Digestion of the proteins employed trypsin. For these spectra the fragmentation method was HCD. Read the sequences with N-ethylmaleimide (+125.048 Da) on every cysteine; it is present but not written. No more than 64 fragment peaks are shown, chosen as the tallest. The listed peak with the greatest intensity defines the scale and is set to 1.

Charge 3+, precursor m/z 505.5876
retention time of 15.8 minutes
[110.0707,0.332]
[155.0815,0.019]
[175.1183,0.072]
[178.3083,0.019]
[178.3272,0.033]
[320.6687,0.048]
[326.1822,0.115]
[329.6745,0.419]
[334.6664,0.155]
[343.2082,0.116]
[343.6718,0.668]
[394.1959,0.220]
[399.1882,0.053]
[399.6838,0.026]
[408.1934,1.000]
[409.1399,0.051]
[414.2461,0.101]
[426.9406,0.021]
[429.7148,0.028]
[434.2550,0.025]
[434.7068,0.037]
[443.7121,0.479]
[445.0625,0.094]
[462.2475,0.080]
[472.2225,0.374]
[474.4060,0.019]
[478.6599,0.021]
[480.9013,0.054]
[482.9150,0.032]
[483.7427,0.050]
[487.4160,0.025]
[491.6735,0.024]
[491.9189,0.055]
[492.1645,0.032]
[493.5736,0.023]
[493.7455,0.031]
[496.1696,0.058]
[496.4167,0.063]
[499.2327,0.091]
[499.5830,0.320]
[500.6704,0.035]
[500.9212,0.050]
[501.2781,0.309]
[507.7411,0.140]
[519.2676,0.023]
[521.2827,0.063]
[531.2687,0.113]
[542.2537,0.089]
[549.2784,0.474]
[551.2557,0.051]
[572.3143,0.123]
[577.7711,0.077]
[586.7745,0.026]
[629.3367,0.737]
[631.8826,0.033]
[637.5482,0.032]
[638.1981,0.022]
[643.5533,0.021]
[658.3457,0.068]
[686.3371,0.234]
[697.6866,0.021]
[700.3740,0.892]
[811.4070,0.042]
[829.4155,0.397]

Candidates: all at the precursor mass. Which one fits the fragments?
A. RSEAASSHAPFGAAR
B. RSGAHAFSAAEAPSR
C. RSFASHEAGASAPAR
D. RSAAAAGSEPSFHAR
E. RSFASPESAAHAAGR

C, sequence RSFASHEAGASAPAR. b and y ion matches: 2 for A, 1 for B, 19 for C, 1 for D and 4 for E.

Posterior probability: 99%
Fragment ions: 110.0707 imm H, 175.1183 y(1), 326.1822 y(3)-NH3, 334.6664 b(6)-H2O++, 343.2082 y(3), 343.6718 b(6)++, 399.1882 b(7)-H2O++, 399.6838 b(7)-NH3++, 408.1934 b(7)++, 414.2461 y(4), 434.7068 b(8)-H2O++, 443.7121 b(8)++, 462.2475 b(4), 472.2225 b(9)++, 483.7427 y(10)++, 499.2327 b(10)-NH3++, 499.5830 precursor-H2O+++, 501.2781 y(5), 507.7411 b(10)++, 521.2827 a(5), 531.2687 b(5)-H2O, 542.2537 b(11)-H2O++, 549.2784 b(5), 551.2557 b(11)++, 572.3143 y(6), 577.7711 b(12)-H2O++, 586.7745 b(12)++, 629.3367 y(7), 658.3457 a(6), 686.3371 b(6), 700.3740 y(8), 811.4070 y(9)-H2O, 829.4155 y(9)